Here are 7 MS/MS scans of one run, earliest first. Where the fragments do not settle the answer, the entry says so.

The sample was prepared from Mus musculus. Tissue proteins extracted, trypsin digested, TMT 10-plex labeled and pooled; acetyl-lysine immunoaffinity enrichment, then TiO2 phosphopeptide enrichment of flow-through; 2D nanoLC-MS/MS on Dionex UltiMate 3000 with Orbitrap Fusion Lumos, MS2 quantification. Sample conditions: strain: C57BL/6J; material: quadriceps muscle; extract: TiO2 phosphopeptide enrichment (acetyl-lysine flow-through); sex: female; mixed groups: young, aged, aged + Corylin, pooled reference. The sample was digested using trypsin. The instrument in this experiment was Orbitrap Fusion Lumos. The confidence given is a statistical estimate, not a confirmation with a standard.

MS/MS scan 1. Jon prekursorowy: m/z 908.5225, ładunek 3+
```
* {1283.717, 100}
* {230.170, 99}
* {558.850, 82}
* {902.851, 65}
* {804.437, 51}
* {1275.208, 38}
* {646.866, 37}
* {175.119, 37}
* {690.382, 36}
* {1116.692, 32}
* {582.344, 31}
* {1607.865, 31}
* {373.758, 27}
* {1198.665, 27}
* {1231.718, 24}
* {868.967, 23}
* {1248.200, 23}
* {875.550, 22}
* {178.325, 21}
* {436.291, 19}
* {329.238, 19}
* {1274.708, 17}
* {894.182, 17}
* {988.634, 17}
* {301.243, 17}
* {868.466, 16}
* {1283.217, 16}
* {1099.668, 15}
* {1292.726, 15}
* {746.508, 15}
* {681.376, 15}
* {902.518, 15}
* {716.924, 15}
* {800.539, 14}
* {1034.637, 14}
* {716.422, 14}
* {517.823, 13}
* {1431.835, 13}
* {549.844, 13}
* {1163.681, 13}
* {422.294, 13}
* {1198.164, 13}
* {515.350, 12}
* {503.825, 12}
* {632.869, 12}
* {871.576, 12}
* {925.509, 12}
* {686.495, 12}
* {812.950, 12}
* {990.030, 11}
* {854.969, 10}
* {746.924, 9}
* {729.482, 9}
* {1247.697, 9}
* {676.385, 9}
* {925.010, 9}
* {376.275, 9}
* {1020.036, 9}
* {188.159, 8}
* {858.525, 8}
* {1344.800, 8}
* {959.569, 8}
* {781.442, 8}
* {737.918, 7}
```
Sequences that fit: {"(tmt)-VK(tmt)NAYEESLDQLETLK(tmt)R": "99%"}
Theoretical neutral mass: 2722.5474 Da
Error: -0.6 ppm
Assignments:
175.12 y1 +R
746.51 y4 +TLK(tmt)
373.76 y4++
875.55 y5 +E
988.63 y6 +L
1116.69 y7 +Q
558.85 y7++
1231.72 y8 +D
1344.80 y9 +L
1431.84 y10 +S
716.42 y10++
1198.16 y16++
329.24 b1 +(tmt)-V
686.50 b2 +K(tmt)
800.54 b3 +N
871.58 b4 +A
436.29 b4++
1034.64 b5 +Y
517.82 b5++
1163.68 b6 +E
582.34 b6++
1292.73 b7 +E
646.87 b7++
690.38 b8++ +S
746.92 b9++ +L
1607.87 b10 +D
804.44 b10++
868.47 b11++ +Q
925.01 b12++ +L
515.35 y2-NH3
729.48 y4-NH3
858.53 y5-NH3
1099.67 y7-NH3
549.84 y7-H2O++
1274.71 b7-H2O
681.38 b8-H2O++
737.92 b9-H2O++
301.24 a1
902.52 p-H2O+++
902.85 p-NH3+++
230.17 whole tag
716.92 y10++ M+1
868.97 b11++ M+1
925.51 b12++ M+1
1198.67 y16++ M+1

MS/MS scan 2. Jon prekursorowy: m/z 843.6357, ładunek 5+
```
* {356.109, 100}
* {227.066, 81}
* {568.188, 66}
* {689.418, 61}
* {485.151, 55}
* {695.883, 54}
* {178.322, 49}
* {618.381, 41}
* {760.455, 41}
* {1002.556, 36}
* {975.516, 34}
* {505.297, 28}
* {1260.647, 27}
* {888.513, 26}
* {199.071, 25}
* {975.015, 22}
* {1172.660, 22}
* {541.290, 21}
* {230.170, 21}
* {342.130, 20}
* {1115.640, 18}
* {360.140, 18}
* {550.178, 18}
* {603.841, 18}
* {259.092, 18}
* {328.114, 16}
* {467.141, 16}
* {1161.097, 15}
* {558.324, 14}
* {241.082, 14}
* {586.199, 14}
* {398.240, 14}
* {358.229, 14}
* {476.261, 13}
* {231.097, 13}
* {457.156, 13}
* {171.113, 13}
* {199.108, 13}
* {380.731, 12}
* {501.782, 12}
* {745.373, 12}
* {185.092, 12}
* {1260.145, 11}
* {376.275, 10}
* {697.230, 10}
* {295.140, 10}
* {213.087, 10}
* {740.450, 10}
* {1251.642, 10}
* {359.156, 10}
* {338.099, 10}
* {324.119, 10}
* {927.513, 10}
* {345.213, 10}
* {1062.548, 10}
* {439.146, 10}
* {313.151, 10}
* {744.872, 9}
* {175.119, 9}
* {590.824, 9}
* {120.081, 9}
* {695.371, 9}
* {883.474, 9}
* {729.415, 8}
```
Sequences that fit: {"(tmt)-QFIAAQNLGPASGLPTPTSSPSSSSLPSPLS(ph)PTPRPFGR": "80%", "(tmt)-QFIAAQNLGPASGLPTPTSSPSSSSLPS(ph)PLSPTPRPFGR": "5%"}
Assignments, assuming the first:
175.12 y1 +R
476.26 y4 +PFG
729.42 y6 +PR
927.51 y8 +PT
744.87 y13++
358.23 b1 +(tmt)-Q
505.30 b2 +F
618.38 b3 +I
689.42 b4 +A
760.46 b5 +A
888.51 b6 +Q
1002.56 b7 +N
1115.64 b8 +L
1172.66 b9 +G
603.84 y11-H3PO4++
695.88 y13-H3PO4++
975.02 y19-H3PO4++
1161.10 y23-H3PO4++
1260.15 y25-H3PO4++
313.15 GPAS internal
359.16 SSPS internal
120.08 immonium F
230.17 whole tag
745.37 y13++ M+1
975.52 y19-H3PO4++ M+1
1260.65 y25-H3PO4++ M+1

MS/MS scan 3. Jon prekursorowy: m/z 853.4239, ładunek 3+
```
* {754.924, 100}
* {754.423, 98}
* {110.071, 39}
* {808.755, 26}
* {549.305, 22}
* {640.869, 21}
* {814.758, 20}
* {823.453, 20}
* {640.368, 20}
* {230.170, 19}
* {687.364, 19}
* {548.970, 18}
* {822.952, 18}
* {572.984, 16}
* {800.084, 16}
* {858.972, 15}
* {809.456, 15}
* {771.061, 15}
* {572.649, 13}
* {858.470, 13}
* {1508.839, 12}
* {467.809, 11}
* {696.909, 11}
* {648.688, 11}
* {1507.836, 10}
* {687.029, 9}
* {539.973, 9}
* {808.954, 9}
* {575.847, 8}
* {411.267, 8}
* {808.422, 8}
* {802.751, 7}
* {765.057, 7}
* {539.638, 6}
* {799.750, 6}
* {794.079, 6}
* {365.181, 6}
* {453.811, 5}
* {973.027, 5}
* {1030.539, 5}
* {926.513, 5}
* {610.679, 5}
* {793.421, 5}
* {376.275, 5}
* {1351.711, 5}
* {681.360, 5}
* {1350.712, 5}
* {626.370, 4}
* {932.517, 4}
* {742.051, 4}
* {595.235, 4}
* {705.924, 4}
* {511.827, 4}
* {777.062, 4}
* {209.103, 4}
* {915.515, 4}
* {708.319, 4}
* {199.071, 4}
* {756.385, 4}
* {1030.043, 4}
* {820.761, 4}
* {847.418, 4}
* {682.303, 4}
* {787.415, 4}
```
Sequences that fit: {"(tmt)-YK(tmt)AISEELDHALNDM(ox)TSM(ox)": "90%"}
Theoretical neutral mass: 2557.2446 Da
Error: +2.1 ppm
Assignments:
411.27 b3++ +(tmt)-YK(tmt)A
467.81 b4++ +I
575.85 b6++ +SE
640.37 b7++ +E
696.91 b8++ +L
1507.84 b9 +D
754.42 b9++
822.95 b10++ +H
858.47 b11++ +A
847.42 p-H2O+++
110.07 immonium H
230.17 whole tag
640.87 b7++ M+1
754.92 b9++ M+1
823.45 b10++ M+1
858.97 b11++ M+1
1508.84 b9 M+1

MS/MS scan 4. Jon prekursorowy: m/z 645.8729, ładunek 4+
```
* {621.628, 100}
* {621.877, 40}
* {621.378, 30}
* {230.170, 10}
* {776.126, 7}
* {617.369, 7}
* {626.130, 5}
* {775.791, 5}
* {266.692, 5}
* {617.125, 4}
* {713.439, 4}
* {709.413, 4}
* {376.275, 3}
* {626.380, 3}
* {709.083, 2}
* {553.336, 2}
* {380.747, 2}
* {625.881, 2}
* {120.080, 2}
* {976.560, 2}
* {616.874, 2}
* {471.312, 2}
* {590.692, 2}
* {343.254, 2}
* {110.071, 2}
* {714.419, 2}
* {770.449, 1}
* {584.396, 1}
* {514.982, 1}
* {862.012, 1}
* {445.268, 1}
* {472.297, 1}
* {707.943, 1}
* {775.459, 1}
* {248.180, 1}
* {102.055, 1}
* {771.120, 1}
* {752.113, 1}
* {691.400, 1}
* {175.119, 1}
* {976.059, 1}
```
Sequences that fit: {"(tmt)-IQLELNQVK(tmt)S(ph)EIDRK(tmt)": "99%"}
Theoretical neutral mass: 2579.4656 Da
Error: -1.2 ppm
Assignments:
376.28 y1 +K(tmt)
266.69 y2++ +R
380.75 y4++ +ID
445.27 y5++ +E
343.25 b1 +(tmt)-I
471.31 b2 +Q
584.40 b3 +L
713.44 b4 +E
707.94 y8-H3PO4++
862.01 b11-H3PO4++
976.06 b13-H3PO4++
621.38 p-H3PO4++++
102.06 immonium E
230.17 whole tag
976.56 b13-H3PO4++ M+1

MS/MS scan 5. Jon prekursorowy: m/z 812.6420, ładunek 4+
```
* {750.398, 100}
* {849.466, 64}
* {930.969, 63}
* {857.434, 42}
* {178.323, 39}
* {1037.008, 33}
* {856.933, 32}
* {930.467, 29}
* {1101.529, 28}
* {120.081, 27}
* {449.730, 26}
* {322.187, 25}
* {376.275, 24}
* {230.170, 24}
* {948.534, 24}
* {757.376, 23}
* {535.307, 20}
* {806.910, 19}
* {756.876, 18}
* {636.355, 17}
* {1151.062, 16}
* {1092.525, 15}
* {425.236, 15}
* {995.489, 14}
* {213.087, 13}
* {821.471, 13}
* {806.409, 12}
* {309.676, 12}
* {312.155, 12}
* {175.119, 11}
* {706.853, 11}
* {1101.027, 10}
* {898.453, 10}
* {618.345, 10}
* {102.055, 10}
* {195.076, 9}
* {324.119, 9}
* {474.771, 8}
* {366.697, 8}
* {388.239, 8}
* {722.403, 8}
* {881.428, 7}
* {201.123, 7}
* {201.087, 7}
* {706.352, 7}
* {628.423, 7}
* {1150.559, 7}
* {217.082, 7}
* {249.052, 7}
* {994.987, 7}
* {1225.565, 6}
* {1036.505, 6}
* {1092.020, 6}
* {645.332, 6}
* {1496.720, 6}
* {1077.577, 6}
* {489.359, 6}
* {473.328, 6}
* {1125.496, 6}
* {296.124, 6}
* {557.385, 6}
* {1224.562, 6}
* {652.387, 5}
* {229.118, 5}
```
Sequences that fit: {"(tmt)-ASFTNVVET(ph)EFTVTGLVEDQRYEFR with an M+1 precursor": "90%"}
Theoretical neutral mass: 3245.5485 Da
Assignments:
175.12 y1 +R
322.19 y2 +F
898.45 y6
449.73 y6++
706.35 y11++
756.88 y12++ +T
806.41 y13++ +V
856.93 y14++ +T
930.47 y15++ +F
994.99 y16++ +E
388.24 b2 +(tmt)-AS
535.31 b3 +F
636.36 b4 +T
750.40 b5 +N
849.47 b6 +V
948.53 b7 +V
1077.58 b8 +E
881.43 y6-NH3
1125.50 y8-NH3
1224.56 y9-NH3
1036.51 y17-H3PO4++
1101.03 y18-H3PO4++
1150.56 y19-H3PO4++
618.35 b4-H2O
722.40 a5
821.47 a6
201.12 TV internal
229.12 VE internal
102.06 immonium E
120.08 immonium F
230.17 whole tag
706.85 y11++ M+1
757.38 y12++ M+1
806.91 y13++ M+1
857.43 y14++ M+1
930.97 y15++ M+1
995.49 y16++ M+1
1037.01 y17-H3PO4++ M+1
1101.53 y18-H3PO4++ M+1
1151.06 y19-H3PO4++ M+1
1225.57 y9-NH3 M+1

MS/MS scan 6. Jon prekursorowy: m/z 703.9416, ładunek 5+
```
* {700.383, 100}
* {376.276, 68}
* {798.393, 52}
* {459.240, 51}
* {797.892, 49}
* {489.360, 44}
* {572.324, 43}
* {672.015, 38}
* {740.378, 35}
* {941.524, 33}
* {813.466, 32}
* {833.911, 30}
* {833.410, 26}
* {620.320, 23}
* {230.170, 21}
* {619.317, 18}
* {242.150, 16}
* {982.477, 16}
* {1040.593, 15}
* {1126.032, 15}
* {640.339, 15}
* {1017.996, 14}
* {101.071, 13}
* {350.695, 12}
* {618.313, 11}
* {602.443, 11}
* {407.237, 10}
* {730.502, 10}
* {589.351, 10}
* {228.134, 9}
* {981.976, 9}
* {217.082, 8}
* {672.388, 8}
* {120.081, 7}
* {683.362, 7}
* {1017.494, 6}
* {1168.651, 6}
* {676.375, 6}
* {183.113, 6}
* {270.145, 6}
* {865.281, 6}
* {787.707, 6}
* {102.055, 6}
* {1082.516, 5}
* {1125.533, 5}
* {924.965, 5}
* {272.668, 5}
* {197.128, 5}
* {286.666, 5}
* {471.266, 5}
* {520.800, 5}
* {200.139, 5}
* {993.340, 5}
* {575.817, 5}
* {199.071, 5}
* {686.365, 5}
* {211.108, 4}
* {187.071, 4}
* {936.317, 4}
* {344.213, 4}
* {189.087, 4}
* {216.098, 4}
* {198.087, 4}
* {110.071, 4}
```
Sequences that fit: {"(tmt)-NDLQLQVQSEADS(ph)LADAEERC(mmts)DQLIK(tmt)": "95%"}
Theoretical neutral mass: 3514.6727 Da
Error: -0.3 ppm
Assignments:
376.28 y1 +K(tmt)
489.36 y2 +I
602.44 y3 +L
730.50 y4 +Q
575.82 y7++ +RC(mmts)D
640.34 y8++ +E
740.38 y10++ +AE
797.89 y11++ +D
833.41 y12++ +A
344.21 b1 +(tmt)-N
459.24 b2 +D
572.32 b3 +L
700.38 b4 +Q
813.47 b5 +L
941.52 b6 +Q
1040.59 b7 +V
1168.65 b8 +Q
981.98 y15-H3PO4++
1017.49 y16-H3PO4++
1125.53 y18-H3PO4++
683.36 b4-NH3
672.39 a4
187.07 AD internal
189.09 SE-CO internal
198.09 QS-H2O internal
199.07 SE-H2O internal
200.14 QV-CO internal
216.10 QS internal
217.08 SE internal
228.13 QV internal
242.15 LQ internal
101.07 immonium Q
102.06 immonium E
230.17 whole tag
798.39 y11++ M+1
833.91 y12++ M+1
982.48 y15-H3PO4++ M+1
1018.00 y16-H3PO4++ M+1

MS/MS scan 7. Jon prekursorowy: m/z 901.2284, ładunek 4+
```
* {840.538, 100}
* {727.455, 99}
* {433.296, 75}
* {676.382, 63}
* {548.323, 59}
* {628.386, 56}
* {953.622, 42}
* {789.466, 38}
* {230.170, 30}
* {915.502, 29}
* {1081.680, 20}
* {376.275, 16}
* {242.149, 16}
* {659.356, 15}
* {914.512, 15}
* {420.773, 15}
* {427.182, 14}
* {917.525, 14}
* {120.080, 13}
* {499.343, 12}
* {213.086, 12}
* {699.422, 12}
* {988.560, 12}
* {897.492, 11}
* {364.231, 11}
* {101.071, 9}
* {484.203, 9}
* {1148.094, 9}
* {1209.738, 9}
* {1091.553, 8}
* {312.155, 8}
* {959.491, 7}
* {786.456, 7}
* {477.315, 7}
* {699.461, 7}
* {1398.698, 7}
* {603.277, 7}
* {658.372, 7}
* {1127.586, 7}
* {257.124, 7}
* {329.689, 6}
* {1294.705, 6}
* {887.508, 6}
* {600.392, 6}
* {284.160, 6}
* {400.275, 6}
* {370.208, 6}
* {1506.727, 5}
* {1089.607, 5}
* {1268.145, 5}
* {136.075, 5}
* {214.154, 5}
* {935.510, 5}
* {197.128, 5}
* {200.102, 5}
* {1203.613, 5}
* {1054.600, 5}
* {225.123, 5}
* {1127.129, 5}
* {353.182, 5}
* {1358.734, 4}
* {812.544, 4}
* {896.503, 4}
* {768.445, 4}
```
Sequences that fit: {"(tmt)-GLVEVIIQQLS(ph)EDDK(tmt)GSYTAQLQDGK(tmt)": "85%", "(tmt)-GLVEVIIQQLSEDDK(tmt)GS(ph)YTAQLQDGK(tmt)": "15%"}
Theoretical neutral mass: 3600.8897 Da
Error: -1.4 ppm
Assignments, assuming the first:
376.28 y1 +K(tmt)
433.30 y2 +G
548.32 y3 +D
676.38 y4 +Q
789.47 y5 +L
917.53 y6 +Q
988.56 y7 +A
1089.61 y8 +T
400.28 b2 +(tmt)-GL
499.34 b3 +V
628.39 b4 +E
727.46 b5 +V
840.54 b6 +I
953.62 b7 +I
1081.68 b8 +Q
1209.74 b9 +Q
658.37 y4-H2O
659.36 y4-NH3
329.69 y4-H2O++
1091.55 y16-H3PO4++
1148.09 y17-H3PO4++
1054.60 b15-H3PO4++
1398.70 b21-NH3++
600.39 a4
699.46 a5
812.54 a6
200.10 AQ internal
214.15 IQ-CO internal
242.15 IQ internal
257.12 QQ internal
370.21 IQQ internal
101.07 immonium Q
136.08 immonium Y
230.17 whole tag